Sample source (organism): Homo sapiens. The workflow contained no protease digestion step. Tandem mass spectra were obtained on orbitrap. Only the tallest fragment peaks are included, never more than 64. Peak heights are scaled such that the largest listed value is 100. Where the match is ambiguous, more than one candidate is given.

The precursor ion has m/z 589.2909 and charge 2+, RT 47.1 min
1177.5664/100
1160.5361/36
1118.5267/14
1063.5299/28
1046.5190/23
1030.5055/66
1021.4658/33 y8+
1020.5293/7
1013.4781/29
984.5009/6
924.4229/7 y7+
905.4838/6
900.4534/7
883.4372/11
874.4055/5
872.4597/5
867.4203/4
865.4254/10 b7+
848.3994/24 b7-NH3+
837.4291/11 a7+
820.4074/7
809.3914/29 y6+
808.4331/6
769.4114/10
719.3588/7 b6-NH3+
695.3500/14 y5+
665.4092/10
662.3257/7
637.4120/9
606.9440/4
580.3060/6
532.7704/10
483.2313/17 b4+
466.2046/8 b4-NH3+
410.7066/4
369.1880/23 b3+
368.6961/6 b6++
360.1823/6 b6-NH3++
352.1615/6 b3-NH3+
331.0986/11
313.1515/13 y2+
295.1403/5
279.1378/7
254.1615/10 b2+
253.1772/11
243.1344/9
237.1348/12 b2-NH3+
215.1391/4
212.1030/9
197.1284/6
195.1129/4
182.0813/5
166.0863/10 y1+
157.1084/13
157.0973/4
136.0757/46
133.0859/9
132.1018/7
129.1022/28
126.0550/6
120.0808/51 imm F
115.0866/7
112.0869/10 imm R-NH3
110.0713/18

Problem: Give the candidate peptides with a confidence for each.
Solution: RPDNPREFF (near certain, 99%)